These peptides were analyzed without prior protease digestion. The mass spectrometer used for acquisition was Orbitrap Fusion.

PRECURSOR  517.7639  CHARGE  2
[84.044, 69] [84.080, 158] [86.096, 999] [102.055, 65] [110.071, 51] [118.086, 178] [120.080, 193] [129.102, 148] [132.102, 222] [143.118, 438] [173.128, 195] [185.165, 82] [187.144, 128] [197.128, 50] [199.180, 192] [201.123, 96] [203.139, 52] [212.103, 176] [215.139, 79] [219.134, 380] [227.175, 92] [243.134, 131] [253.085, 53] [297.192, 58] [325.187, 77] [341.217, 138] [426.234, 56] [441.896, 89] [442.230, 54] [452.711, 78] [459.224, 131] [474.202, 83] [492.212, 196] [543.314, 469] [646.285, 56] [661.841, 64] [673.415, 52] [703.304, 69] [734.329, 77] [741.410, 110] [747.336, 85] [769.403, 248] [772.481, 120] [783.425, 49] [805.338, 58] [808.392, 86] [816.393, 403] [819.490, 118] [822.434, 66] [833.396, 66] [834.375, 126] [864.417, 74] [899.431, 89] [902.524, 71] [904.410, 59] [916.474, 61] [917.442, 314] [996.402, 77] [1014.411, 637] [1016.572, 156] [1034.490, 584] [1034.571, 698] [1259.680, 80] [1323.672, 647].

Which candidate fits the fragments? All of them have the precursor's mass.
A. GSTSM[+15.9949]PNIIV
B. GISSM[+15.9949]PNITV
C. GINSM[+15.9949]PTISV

B (GISSM[+15.9949]PNITV). Matches (b and y ions) = 2 for A, 8 for B and 3 for C.

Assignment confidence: near certain
Ion assignments: Imm-L/I (86.096), y_1 (118.086), a_2 (143.118), y_2-H2O (201.123), y_2 (219.134), internal-PNI (325.187), internal-PNIT (426.234), b_5-H2O (474.202), b_5 (492.212), y_5 (543.314), b_7 (703.304), b_8 (816.393), y_8 (864.417), b_9-H2O (899.431), b_9 (917.442)